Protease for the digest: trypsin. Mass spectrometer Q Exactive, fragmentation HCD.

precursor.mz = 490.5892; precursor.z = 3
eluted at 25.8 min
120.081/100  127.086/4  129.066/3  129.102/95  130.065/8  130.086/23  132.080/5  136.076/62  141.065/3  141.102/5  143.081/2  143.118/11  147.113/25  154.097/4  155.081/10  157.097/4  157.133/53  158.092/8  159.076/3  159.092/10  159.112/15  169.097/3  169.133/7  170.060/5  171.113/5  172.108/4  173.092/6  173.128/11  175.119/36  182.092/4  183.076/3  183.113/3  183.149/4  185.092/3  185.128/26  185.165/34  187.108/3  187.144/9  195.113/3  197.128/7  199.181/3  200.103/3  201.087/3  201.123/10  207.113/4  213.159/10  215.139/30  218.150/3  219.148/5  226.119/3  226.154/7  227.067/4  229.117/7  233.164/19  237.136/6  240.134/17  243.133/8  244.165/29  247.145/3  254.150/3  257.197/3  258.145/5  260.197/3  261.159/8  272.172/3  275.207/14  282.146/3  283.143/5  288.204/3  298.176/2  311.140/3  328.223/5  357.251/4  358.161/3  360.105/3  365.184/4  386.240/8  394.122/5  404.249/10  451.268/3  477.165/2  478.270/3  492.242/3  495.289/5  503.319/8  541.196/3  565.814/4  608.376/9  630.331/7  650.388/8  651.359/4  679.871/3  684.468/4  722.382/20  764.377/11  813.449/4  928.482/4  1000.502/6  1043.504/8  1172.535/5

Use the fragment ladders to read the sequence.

At charge 3+, a precursor m/z of 490.5892 gives a neutral mass of 1468.746 Da.

y series read C-terminus first; origin at water plus a proton (19.018):
y1 147.113: +128.095 = K
y2 275.207: +128.094 = K
y3 404.249: +129.042 = E
y4 503.319: +99.070 = V
y5 650.388: +147.069 = F
y6 813.449: +163.061 = Y
y7 928.482: +115.033 = D
y8 1043.504: +115.022 = D
y9 1172.535: +129.031 = E
Beyond the last y ion, up to the whole peptide (MH+): 297.22 = unidentified residues

Together the steps give [297.22]EDDYFVEKK, with each open stretch written as its mass.

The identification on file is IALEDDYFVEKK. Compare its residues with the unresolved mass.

297.22 = IAL (calculated 297.205)
Its calculated mass is 1468.745 Da, and the precursor gives 1468.746.

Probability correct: 99%
Interpreted peaks:
mz,ion
120.081,immonium F
129.102,y1-H2O
130.086,y1-NH3
136.076,immonium Y
147.113,y1
157.133,a2
185.128,b2
257.197,y2-H2O
275.207,y2
358.161,int LED
360.105,int EDD
386.240,y3-H2O
394.122,int DDY
404.249,y3
503.319,y4
541.196,int DDYF
650.388,y5
813.449,y6
928.482,y7
1043.504,y8
1172.535,y9